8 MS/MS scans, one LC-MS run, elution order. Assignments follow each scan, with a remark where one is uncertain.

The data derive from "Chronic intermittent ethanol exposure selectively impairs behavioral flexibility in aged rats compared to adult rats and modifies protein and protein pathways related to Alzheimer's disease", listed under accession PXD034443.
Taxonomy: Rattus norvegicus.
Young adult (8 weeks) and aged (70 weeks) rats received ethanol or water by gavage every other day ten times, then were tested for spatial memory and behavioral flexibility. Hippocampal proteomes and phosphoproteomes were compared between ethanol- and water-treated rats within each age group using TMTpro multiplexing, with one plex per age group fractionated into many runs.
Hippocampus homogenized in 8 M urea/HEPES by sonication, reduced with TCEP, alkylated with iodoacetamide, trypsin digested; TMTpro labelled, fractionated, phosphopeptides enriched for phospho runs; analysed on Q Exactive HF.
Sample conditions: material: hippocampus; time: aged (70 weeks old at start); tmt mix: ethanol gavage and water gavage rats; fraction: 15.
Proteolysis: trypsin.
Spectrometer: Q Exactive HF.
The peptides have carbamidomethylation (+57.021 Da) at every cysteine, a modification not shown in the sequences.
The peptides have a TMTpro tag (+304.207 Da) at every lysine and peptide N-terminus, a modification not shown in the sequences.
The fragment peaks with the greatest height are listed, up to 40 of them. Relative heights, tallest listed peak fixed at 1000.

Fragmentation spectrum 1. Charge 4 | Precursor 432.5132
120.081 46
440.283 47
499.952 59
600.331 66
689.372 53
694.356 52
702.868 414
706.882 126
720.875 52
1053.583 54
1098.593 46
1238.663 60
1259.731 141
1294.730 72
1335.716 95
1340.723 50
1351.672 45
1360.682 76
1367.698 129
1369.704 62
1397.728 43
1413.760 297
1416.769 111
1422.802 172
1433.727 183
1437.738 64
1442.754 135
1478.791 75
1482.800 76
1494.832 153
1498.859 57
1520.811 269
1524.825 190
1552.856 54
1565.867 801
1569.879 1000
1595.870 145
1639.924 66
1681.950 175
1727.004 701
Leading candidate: no confident match
Observed mass: 1726.024 Da

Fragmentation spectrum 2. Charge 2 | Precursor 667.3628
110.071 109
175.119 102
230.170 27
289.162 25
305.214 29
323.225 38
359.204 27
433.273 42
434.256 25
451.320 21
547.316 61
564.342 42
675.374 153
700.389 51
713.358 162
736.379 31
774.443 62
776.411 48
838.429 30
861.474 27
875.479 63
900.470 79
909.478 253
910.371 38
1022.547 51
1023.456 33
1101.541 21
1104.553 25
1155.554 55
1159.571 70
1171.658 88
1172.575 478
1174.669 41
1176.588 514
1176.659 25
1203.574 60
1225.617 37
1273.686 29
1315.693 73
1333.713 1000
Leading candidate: EAEAAVFHR
Reliability: 90%
Modifications: only the fixed ones
Observed mass: 1332.711 Da
Identified fragments: 110.071 [immonium H], 175.119 [y1], 305.214 [intact tag], 434.256 [b1], 700.389 [y6], 776.411 [b5], 875.479 [b6], 900.470 [y8], 1022.547 [b7], 1333.713 [prec]

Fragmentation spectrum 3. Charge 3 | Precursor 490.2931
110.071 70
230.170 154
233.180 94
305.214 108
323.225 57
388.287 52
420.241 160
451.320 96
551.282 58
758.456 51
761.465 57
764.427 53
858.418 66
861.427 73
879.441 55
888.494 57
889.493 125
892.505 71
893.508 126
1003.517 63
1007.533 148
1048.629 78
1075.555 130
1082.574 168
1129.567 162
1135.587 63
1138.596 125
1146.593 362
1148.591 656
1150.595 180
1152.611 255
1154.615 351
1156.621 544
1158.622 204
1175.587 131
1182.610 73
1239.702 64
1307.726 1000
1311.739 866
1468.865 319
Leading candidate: not identified
Observed mass: 1467.857 Da

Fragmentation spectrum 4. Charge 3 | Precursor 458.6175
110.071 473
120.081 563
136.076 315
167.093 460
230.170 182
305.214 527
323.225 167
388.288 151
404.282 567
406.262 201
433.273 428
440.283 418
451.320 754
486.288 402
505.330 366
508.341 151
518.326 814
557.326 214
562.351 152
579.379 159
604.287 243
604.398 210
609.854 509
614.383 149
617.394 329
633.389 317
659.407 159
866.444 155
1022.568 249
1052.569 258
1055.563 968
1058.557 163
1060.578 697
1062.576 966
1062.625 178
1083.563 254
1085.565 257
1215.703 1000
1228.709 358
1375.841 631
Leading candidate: none found
Observed mass: 1372.831 Da

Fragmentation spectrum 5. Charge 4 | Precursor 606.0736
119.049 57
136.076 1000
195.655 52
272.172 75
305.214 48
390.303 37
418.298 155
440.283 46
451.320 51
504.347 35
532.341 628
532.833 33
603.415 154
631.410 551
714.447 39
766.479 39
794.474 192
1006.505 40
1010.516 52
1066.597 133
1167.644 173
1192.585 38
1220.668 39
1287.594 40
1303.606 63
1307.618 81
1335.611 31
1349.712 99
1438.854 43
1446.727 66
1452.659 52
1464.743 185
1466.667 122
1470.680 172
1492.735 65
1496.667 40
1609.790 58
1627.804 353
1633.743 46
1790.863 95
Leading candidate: unknown
Observed mass: 2420.265 Da

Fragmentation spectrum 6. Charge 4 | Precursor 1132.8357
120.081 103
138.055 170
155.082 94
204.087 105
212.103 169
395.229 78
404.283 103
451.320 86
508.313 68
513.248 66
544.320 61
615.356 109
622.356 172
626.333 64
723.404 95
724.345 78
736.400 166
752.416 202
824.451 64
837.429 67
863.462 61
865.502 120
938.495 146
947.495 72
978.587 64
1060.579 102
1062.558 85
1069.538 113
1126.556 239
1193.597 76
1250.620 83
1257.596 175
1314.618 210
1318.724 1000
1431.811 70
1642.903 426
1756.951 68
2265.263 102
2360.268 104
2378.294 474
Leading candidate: no confident match
Observed mass: 4527.314 Da

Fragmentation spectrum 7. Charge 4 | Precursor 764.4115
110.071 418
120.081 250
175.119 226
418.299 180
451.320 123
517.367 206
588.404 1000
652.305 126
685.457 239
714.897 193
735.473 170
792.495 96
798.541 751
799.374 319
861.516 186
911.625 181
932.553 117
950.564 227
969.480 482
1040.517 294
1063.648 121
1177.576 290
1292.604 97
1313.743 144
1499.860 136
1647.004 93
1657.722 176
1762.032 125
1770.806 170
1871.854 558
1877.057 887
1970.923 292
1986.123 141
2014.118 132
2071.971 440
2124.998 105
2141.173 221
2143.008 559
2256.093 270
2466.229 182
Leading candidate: no peptide assigned
Observed mass: 3053.617 Da

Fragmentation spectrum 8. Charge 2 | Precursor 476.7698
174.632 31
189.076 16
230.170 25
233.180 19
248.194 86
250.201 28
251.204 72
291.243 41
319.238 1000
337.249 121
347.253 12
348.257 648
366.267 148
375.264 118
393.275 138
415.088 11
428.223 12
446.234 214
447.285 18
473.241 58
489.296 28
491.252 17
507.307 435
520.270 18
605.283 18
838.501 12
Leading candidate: no reliable match
Observed mass: 951.525 Da